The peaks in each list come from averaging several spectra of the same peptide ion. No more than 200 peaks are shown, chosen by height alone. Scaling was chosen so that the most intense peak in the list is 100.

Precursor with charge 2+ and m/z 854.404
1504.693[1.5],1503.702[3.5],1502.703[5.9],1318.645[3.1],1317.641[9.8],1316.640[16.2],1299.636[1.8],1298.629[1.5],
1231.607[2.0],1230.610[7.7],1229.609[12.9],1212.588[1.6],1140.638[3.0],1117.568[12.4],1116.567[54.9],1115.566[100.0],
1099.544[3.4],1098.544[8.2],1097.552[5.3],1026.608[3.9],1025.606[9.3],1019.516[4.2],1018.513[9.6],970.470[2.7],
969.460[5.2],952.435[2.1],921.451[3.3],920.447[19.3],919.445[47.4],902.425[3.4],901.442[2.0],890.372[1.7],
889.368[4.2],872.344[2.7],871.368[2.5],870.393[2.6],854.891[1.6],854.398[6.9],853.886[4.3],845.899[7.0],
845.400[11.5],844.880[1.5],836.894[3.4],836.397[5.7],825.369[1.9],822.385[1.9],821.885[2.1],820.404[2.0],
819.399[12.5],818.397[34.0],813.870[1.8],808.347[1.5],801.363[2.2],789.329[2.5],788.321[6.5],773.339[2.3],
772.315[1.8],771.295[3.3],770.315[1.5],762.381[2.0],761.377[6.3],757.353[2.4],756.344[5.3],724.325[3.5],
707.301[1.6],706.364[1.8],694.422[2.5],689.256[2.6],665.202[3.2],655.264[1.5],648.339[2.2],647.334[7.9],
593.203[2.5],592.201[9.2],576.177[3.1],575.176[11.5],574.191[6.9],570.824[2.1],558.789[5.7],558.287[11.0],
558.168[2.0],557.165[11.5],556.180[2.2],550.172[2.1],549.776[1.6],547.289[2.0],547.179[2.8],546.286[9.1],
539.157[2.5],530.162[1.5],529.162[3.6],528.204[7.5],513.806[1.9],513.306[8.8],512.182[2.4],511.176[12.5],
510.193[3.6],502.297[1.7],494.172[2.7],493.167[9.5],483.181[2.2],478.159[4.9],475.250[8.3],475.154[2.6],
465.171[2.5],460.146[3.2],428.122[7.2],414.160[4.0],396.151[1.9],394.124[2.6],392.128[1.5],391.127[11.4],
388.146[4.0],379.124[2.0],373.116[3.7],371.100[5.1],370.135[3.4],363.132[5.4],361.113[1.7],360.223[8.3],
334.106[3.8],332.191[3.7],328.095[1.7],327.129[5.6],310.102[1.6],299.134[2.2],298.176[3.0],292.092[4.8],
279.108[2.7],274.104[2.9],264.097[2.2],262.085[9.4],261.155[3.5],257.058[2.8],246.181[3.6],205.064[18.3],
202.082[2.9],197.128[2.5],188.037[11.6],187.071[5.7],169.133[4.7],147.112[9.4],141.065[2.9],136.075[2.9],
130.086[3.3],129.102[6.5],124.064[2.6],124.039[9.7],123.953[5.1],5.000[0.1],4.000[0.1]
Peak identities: 147.11 y1, 261.16 y2, 332.19 y3, 502.30 y5, 1025.61 y10, 513.31 y10^2+, 1140.64 y11, 570.82 y11^2+, 394.12 b3, 724.33 b14^2+, 129.10 y1-18, 130.09 y1-17, 510.19 b9-17^2+, 845.40 parent-18^2+, 854.40 parent^2+, 136.08 imm Y, 513.81 y10^2+ isotope, 845.90 parent-18^2+ isotope, 854.89 parent^2+ isotope, 1026.61 y10 isotope
Assignment: YDDACDPKQAVAVANK - fairly high
Chemical formula: C72H114N20O26S; Theoretical neutral mass: 1706.7934 Da; Cleavages seen: 7 of 15

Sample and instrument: Species of origin: Escherichia coli. Fragmentation method: HCD.